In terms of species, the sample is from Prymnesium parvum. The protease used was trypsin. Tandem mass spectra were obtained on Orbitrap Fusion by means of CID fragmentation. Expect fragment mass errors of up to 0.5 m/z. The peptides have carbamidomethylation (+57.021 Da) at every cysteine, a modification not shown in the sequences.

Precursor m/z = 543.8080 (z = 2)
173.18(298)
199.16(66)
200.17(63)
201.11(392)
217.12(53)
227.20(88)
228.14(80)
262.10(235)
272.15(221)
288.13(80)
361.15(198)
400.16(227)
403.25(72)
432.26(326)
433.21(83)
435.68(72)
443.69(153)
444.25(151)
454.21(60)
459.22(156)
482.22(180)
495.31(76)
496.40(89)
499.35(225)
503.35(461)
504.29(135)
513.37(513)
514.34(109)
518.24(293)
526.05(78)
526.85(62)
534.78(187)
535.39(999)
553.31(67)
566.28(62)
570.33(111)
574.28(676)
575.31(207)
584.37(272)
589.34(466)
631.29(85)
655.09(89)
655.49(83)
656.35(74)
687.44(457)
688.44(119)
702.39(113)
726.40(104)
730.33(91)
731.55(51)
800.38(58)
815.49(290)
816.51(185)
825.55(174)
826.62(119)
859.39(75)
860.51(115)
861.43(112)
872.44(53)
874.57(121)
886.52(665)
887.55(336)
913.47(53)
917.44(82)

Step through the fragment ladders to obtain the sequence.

Given a precursor m/z of 543.8080 and a charge of 2+, the neutral mass equals 1085.601 Da.

Take water plus a proton (19.018) as the start and read the y series from the C-terminus:
y2 262.10: +243.08 = a gap (could be D + K/Q, or E + N, or G + W, or R + S, in either order)
y3 361.15: +99.05 = V
y4 432.26: +71.11 = A
y5 503.35: +71.09 = A
y6 574.28: +70.93 = A
y7 687.44: +113.16 = L/I
y8 815.49: +128.05 = K/Q
y9 886.52: +71.03 = A
Intact peptide (MH+) less the final y ion: 200.09 = a gap (could be A + E, or L/I + S, or T + V, in either order)

b-ion ladder, read starting at the N-terminus, from a single proton (1.007):
b2 201.11: +200.10 = a gap (could be A + E, or L/I + S, or T + V, in either order)
b3 272.15: +71.04 = A
b4 400.16: +128.01 = K/Q
b5 513.37: +113.21 = L/I
b6 584.37: +71.00 = A
b7 655.49: +71.12 = A
b8 726.40: +70.91 = A
b9 825.55: +99.15 = V
The gap from the last b ion to the whole peptide (MH+, less water) is 243.05, which corresponds to a gap (could be D + K/Q, or E + N, or G + W, or R + S, in either order)

These steps get as far as <200.10>A(K/Q)LAAAV<243.08>, leaving the gaps open. L stands for leucine or isoleucine, which have the same mass.

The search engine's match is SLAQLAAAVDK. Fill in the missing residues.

Gap 200.10 -> SL (200.116)
Gap 243.08 -> DK (243.122)
Its calculated mass is 1085.608 Da, and the precursor gives 1085.601.

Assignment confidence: 99%
Labelled peaks: 262.10: y2; 361.15: y3; 432.26: y4; 503.35: y5; 574.28: y6; 687.44: y7; 815.49: y8; 886.52: y9; 201.11: b2; 272.15: b3; 400.16: b4; 513.37: b5; 584.37: b6; 655.49: b7; 726.40: b8; 825.55: b9; 495.31: b5-18; 566.28: b6-18; 173.18: a2; 534.78: p-18(2+); 433.21: y4+i; 504.29: y5+i; 514.34: b5+i; 575.31: y6+i; 688.44: y7+i; 816.51: y8+i; 826.62: b9+i; 887.55: y9+i